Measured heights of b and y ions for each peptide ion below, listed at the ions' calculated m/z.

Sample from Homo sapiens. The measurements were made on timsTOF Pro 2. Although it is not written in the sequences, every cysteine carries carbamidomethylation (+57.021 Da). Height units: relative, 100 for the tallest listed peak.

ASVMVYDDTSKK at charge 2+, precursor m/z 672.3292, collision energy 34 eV
mass_to_charge = 258.145; i = 27; annotation = b3+
mass_to_charge = 362.240; i = 19; annotation = y3+
mass_to_charge = 389.185; i = 24; annotation = b4+
mass_to_charge = 463.287; i = 12; annotation = y4+
mass_to_charge = 488.254; i = 15; annotation = b5+
mass_to_charge = 578.314; i = 20; annotation = y5+
mass_to_charge = 651.317; i = 12; annotation = b6+
mass_to_charge = 693.341; i = 14; annotation = y6+
mass_to_charge = 766.344; i = 19; annotation = b7+
mass_to_charge = 856.405; i = 100; annotation = y7+
mass_to_charge = 955.473; i = 61; annotation = y8+
mass_to_charge = 982.419; i = 7; annotation = b9+
mass_to_charge = 1086.514; i = 40; annotation = y9+
mass_to_charge = 1185.582; i = 4; annotation = y10+
mass_to_charge = 1197.546; i = 6; annotation = b11+

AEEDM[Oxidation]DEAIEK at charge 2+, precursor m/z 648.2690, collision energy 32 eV
mass_to_charge = 276.155; i = 22; annotation = y2+
mass_to_charge = 330.130; i = 51; annotation = b3+
mass_to_charge = 389.239; i = 81; annotation = y3+
mass_to_charge = 445.157; i = 37; annotation = b4+
mass_to_charge = 460.277; i = 71; annotation = y4+
mass_to_charge = 589.319; i = 35; annotation = y5+
mass_to_charge = 592.192; i = 28; annotation = b5+
mass_to_charge = 704.346; i = 92; annotation = y6+
mass_to_charge = 707.219; i = 37; annotation = b6+
mass_to_charge = 836.261; i = 33; annotation = b7+
mass_to_charge = 851.382; i = 31; annotation = y7+
mass_to_charge = 907.299; i = 38; annotation = b8+
mass_to_charge = 966.408; i = 60; annotation = y8+
mass_to_charge = 1020.383; i = 41; annotation = b9+
mass_to_charge = 1095.451; i = 100; annotation = y9+
mass_to_charge = 1149.425; i = 55; annotation = b10+

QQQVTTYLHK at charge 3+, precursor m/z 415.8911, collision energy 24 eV
mass_to_charge = 397.256; i = 75; annotation = y3+
mass_to_charge = 484.251; i = 100; annotation = b4+
mass_to_charge = 560.319; i = 59; annotation = y4+
mass_to_charge = 661.367; i = 88; annotation = y5+
mass_to_charge = 762.414; i = 73; annotation = y6+

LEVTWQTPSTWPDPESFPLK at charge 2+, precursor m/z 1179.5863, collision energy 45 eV
mass_to_charge = 342.202; i = 65; annotation = b3+
mass_to_charge = 357.250; i = 49; annotation = y3+
mass_to_charge = 443.250; i = 81; annotation = b4+
mass_to_charge = 504.318; i = 34; annotation = y4+
mass_to_charge = 591.350; i = 49; annotation = y5+
mass_to_charge = 629.329; i = 55; annotation = b5+
mass_to_charge = 757.388; i = 68; annotation = b6+
mass_to_charge = 817.445; i = 85; annotation = y7+
mass_to_charge = 858.436; i = 77; annotation = b7+
mass_to_charge = 1029.525; i = 100; annotation = y9+
mass_to_charge = 1042.520; i = 95; annotation = b9+
mass_to_charge = 1143.568; i = 81; annotation = b10+
mass_to_charge = 1215.604; i = 51; annotation = y10+
mass_to_charge = 1329.647; i = 14; annotation = b11+
mass_to_charge = 1500.737; i = 34; annotation = y13+
mass_to_charge = 1601.785; i = 14; annotation = y14+

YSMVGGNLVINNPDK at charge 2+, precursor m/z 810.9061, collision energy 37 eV
mass_to_charge = 251.103; i = 24; annotation = b2+
mass_to_charge = 262.140; i = 13; annotation = y2+
mass_to_charge = 359.193; i = 55; annotation = y3+
mass_to_charge = 382.143; i = 21; annotation = b3+
mass_to_charge = 473.235; i = 20; annotation = y4+
mass_to_charge = 481.212; i = 42; annotation = b4+
mass_to_charge = 538.233; i = 16; annotation = b5+
mass_to_charge = 587.278; i = 51; annotation = y5+
mass_to_charge = 595.254; i = 8; annotation = b6+
mass_to_charge = 700.362; i = 76; annotation = y6+
mass_to_charge = 709.297; i = 26; annotation = b7+
mass_to_charge = 799.431; i = 72; annotation = y7+
mass_to_charge = 822.381; i = 25; annotation = b8+
mass_to_charge = 912.515; i = 58; annotation = y8+
mass_to_charge = 921.450; i = 13; annotation = b9+
mass_to_charge = 1026.558; i = 16; annotation = y9+
mass_to_charge = 1034.534; i = 18; annotation = b10+
mass_to_charge = 1083.579; i = 22; annotation = y10+
mass_to_charge = 1140.601; i = 100; annotation = y11+
mass_to_charge = 1148.577; i = 12; annotation = b11+
mass_to_charge = 1239.669; i = 20; annotation = y12+
mass_to_charge = 1262.620; i = 10; annotation = b12+
mass_to_charge = 1359.673; i = 4; annotation = b13+
mass_to_charge = 1370.710; i = 16; annotation = y13+
mass_to_charge = 1457.742; i = 10; annotation = y14+

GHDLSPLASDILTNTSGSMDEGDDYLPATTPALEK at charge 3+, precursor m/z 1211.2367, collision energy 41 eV
mass_to_charge = 557.329; i = 81; annotation = y5+
mass_to_charge = 658.377; i = 69; annotation = y6+
mass_to_charge = 759.425; i = 43; annotation = y7+
mass_to_charge = 791.405; i = 96; annotation = b8+
mass_to_charge = 927.515; i = 78; annotation = y9+
mass_to_charge = 976.943; i = 36; annotation = y18++
mass_to_charge = 1040.599; i = 58; annotation = y10+
mass_to_charge = 1106.548; i = 51; annotation = b11+
mass_to_charge = 1215.024; i = 73; annotation = b24++
mass_to_charge = 1296.556; i = 66; annotation = b25++
mass_to_charge = 1538.190; i = 100; annotation = b30++

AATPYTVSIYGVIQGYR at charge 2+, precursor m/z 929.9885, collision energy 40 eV
mass_to_charge = 338.182; i = 69; annotation = y2+
mass_to_charge = 395.204; i = 27; annotation = y3+
mass_to_charge = 504.245; i = 54; annotation = b5+
mass_to_charge = 523.262; i = 30; annotation = y4+
mass_to_charge = 605.293; i = 33; annotation = b6+
mass_to_charge = 636.346; i = 63; annotation = y5+
mass_to_charge = 704.361; i = 45; annotation = b7+
mass_to_charge = 735.415; i = 28; annotation = y6+
mass_to_charge = 791.393; i = 58; annotation = b8+
mass_to_charge = 792.436; i = 37; annotation = y7+
mass_to_charge = 904.477; i = 34; annotation = b9+
mass_to_charge = 955.500; i = 63; annotation = y8+
mass_to_charge = 1067.541; i = 73; annotation = b10+
mass_to_charge = 1068.584; i = 47; annotation = y9+
mass_to_charge = 1124.562; i = 20; annotation = b11+
mass_to_charge = 1155.616; i = 100; annotation = y10+
mass_to_charge = 1223.631; i = 19; annotation = b12+
mass_to_charge = 1254.684; i = 9; annotation = y11+
mass_to_charge = 1336.715; i = 45; annotation = b13+
mass_to_charge = 1355.732; i = 8; annotation = y12+
mass_to_charge = 1464.773; i = 19; annotation = b14+
mass_to_charge = 1518.795; i = 8; annotation = y13+
mass_to_charge = 1521.795; i = 17; annotation = b15+
mass_to_charge = 1615.848; i = 45; annotation = y14+

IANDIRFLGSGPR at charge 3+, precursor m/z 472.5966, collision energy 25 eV
mass_to_charge = 416.225; i = 14; annotation = y4+
mass_to_charge = 445.254; i = 2; annotation = y8++
mass_to_charge = 472.272; i = 18; annotation = b8++
mass_to_charge = 473.247; i = 14; annotation = y5+
mass_to_charge = 501.796; i = 17; annotation = y9++
mass_to_charge = 559.309; i = 12; annotation = y10++
mass_to_charge = 586.331; i = 8; annotation = y6+
mass_to_charge = 616.331; i = 52; annotation = y11++
mass_to_charge = 651.849; i = 100; annotation = y12++
mass_to_charge = 683.383; i = 14; annotation = b6+
mass_to_charge = 733.399; i = 2; annotation = y7+
mass_to_charge = 830.452; i = 8; annotation = b7+

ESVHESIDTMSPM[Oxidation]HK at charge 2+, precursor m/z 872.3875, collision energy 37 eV
mass_to_charge = 528.260; i = 30; annotation = y4+
mass_to_charge = 582.252; i = 45; annotation = b5+
mass_to_charge = 746.332; i = 100; annotation = y6+
mass_to_charge = 897.395; i = 35; annotation = b8+
mass_to_charge = 962.407; i = 45; annotation = y8+
mass_to_charge = 1075.491; i = 15; annotation = y9+
mass_to_charge = 1216.515; i = 32; annotation = b11+

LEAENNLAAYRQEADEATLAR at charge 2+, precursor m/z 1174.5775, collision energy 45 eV
mass_to_charge = 531.325; i = 47; annotation = y5+
mass_to_charge = 660.367; i = 100; annotation = y6+
mass_to_charge = 775.394; i = 42; annotation = y7+
mass_to_charge = 846.432; i = 42; annotation = y8+
mass_to_charge = 975.474; i = 35; annotation = y9+

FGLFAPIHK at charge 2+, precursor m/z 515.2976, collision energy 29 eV
mass_to_charge = 205.097; i = 6; annotation = b2+
mass_to_charge = 284.172; i = 21; annotation = y2+
mass_to_charge = 318.181; i = 18; annotation = b3+
mass_to_charge = 397.256; i = 10; annotation = y3+
mass_to_charge = 494.309; i = 24; annotation = y4+
mass_to_charge = 536.287; i = 14; annotation = b5+
mass_to_charge = 565.346; i = 59; annotation = y5+
mass_to_charge = 633.340; i = 2; annotation = b6+
mass_to_charge = 712.414; i = 100; annotation = y6+
mass_to_charge = 746.424; i = 2; annotation = b7+
mass_to_charge = 825.498; i = 14; annotation = y7+
mass_to_charge = 882.520; i = 45; annotation = y8+
mass_to_charge = 883.482; i = 10; annotation = b8+